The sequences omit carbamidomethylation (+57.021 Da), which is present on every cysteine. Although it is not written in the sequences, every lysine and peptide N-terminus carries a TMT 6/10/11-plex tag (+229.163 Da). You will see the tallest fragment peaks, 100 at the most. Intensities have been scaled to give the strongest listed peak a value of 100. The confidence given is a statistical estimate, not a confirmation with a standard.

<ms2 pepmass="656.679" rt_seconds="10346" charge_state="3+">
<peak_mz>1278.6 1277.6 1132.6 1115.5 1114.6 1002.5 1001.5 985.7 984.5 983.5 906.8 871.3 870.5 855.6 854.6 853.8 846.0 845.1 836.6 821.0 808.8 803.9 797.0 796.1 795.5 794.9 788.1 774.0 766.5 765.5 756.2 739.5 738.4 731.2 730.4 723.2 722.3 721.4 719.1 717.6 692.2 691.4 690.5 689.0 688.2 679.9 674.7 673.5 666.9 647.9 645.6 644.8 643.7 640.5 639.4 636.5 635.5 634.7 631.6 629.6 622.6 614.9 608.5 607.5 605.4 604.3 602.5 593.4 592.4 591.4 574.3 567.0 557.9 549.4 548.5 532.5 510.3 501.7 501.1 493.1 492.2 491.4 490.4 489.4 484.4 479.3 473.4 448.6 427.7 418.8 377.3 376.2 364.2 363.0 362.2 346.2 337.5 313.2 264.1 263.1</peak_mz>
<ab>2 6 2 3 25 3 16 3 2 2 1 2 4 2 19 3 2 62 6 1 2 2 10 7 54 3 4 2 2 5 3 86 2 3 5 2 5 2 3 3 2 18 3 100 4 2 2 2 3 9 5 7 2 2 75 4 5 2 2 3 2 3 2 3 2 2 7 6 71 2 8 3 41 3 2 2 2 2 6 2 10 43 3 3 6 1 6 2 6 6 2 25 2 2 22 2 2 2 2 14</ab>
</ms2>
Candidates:
* YNFDTMIYVTDK - 0.99
Molecular formula: C85[13C]8H140N16[15N]2O26S | Explained intensity: 64% | Bond coverage: 7 of 11 | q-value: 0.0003 | Source protein: Probable arginine--tRNA ligase, mitochondrial (RARS2, Q5T160) | Residues: 337-348 | Neutral mass: 1967.015 Da | Residues whose order the peaks leave open: Y1-T5
Fragment ions:
- 689.0: b9²⁺
- 739.5: b10²⁺
- 639.4: b8²⁺
- 592.4: y3
- 491.4: y2
- 557.9: b7²⁺
- 376.2: y1
- 1114.6: b7
- 854.6: y5
- 691.4: y4
- 1001.5: b6
- 492.2: y2+i
- 797.0: b11²⁺
- 574.3: y3-H2O
- 484.4: y6²⁺
- 593.4: y3+i
- 427.7: y5²⁺
- 473.4: y2-H2O
- 836.6: y5-H2O
- 1277.6: b8
- 870.5: b5
- 1115.5: b7+i
- 1002.5: b6+i
- 489.4: b2-H2O
- 673.5: y4-H2O
- 871.3: b5+i
- 983.5: b6-H2O
- 855.6: y5+i
- 377.3: y1+i
- 1278.6: b8+i
- 984.5: b6-H2O+i

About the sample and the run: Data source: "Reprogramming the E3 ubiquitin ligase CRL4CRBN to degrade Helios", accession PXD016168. In terms of species, the sample is from Homo sapiens. The peptides result from digestion with trypsin. Data were collected with CID fragmentation on Orbitrap Fusion Lumos. MS2 resolution: low (0.5 m/z tolerance).